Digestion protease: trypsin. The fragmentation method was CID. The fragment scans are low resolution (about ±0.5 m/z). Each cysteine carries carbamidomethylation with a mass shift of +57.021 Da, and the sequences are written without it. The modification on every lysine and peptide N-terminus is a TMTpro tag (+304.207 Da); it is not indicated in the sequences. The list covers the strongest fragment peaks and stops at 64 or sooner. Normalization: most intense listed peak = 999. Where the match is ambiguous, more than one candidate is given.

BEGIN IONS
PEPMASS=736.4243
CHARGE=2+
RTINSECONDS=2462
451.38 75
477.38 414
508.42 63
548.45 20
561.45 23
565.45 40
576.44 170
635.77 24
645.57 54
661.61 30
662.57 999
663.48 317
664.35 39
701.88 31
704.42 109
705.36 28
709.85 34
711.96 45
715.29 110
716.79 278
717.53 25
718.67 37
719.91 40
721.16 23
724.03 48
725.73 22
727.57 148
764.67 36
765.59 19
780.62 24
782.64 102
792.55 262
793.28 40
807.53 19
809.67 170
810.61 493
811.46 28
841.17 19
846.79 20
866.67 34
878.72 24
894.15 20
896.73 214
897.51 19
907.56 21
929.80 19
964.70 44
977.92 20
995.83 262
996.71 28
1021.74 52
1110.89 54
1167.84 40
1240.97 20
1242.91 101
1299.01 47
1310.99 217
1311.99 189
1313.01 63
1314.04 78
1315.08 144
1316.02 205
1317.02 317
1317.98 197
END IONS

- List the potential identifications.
  1. GDVSFPGGK 0.99

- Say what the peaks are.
  y1 at 451.38, b2 at 477.38, y2 at 508.42, y3 at 565.45, b3 at 576.44, y4 at 662.57, prec-18^2 at 727.57, a5 at 782.64, b5-18 or y5-17 at 792.55, y5 at 809.67, b5 at 810.61, b5 isotope at 811.46, y6-18 at 878.72, y6 at 896.73, b6 at 907.56, b7 at 964.70, y7 at 995.83, y7 isotope at 996.71, b8 at 1021.74

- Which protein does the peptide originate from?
  Mitochondrial coenzyme A diphosphatase NUDT8 (NUDT8, Q8WV74), residues 62 to 70.

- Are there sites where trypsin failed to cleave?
  None.